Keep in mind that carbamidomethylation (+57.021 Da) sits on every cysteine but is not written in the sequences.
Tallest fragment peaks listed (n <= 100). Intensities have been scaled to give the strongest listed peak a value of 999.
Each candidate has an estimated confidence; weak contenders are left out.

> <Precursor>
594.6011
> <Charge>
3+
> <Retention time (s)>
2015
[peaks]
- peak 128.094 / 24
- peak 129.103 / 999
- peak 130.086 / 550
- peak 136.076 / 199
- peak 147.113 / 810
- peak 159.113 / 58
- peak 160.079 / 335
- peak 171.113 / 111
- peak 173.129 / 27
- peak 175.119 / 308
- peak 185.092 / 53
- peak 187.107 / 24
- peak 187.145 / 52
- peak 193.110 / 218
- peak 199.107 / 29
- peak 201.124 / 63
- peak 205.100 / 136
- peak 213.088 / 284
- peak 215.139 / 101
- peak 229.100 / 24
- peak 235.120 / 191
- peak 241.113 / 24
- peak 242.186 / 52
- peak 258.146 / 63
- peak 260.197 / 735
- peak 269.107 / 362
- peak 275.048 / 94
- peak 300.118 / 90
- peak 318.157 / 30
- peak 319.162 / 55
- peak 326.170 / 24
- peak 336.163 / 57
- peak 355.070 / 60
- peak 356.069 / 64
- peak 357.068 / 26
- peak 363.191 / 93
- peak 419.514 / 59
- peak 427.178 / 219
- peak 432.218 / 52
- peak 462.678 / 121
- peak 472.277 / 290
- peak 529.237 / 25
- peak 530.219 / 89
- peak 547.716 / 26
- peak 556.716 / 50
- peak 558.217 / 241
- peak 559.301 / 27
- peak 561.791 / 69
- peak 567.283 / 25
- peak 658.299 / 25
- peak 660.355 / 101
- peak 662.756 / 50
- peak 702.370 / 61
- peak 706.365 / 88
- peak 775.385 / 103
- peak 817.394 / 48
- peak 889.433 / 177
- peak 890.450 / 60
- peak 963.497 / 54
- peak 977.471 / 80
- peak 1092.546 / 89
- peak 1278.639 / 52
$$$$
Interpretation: TPHMSAMHNDTSPDLK, 0.99
Modified residues: none; Calculated mass: 1780.7873 Da; Precursor error: -3.2 ppm; Matched intensity: 51%; Measured neutral mass: 1780.781 Da; Order not shown by the fragments: T1-P2, S5-H8, P13-D14
Fragment ions: 129.103 -> y1-H2O, 130.086 -> y1-NH3, 147.113 -> y1, 171.113 -> a2, 199.107 -> b2, 242.186 -> y2-H2O, 260.197 -> y2, 300.118 -> int. SPD, 318.157 -> b3-H2O, 326.170 -> int. PDL, 336.163 -> b3, 427.178 -> int. HMSA, 472.277 -> y4, 559.301 -> y5, 658.299 -> y12 2+, 660.355 -> y6, 775.385 -> y7, 889.433 -> y8

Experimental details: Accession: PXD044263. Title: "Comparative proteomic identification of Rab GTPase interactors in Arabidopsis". This one is from Arabidopsis thaliana. Experimental condition: strain: Col-0; material: roots; treatment: naphthyl acetic acid; dose: 5 µM; time: 3 days after treatment (17 days growth); medium: 0.3x Murashige and Skoog, 1% sucrose, liquid; extract: anti-GFP co-immunoprecipitation of crosslinked microsomes. Proteolytic enzyme: trypsin. Acquired on Q Exactive.